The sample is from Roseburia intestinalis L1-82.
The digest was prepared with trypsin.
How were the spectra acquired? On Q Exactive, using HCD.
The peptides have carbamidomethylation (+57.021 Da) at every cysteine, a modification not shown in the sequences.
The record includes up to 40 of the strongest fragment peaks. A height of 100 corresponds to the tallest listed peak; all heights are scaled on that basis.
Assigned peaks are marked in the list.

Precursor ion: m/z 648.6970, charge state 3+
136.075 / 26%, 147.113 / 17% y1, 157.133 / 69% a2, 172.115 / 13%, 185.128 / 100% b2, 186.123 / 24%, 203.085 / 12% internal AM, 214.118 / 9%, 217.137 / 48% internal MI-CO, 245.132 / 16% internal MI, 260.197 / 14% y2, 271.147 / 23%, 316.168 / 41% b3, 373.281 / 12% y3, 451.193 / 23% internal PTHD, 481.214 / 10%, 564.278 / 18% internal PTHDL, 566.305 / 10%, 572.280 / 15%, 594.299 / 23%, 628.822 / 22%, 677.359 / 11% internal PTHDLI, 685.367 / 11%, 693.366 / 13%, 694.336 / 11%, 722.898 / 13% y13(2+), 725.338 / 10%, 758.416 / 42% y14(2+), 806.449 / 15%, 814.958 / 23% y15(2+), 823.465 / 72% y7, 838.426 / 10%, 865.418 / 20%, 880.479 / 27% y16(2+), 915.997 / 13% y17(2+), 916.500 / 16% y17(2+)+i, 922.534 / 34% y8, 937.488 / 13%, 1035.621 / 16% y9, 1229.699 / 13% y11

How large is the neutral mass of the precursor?
It comes to 1943.069 Da, via (m/z − 1.00728) × 3.

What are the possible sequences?
IAMIASQGHIVPTHDLIK
Estimated confidence: near certain, 99%
Other possibilities: nothing close

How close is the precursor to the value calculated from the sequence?
Error in ppm: +1.5 (calculated m/z 648.6960).

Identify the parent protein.
Methionine aminopeptidase (map, C7G8Q5), residues 30 to 47.

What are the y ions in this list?
y1, y2, y3, y7, y8, y9, y11, y13, y14, y15, y16 and y17.

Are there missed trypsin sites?
Zero.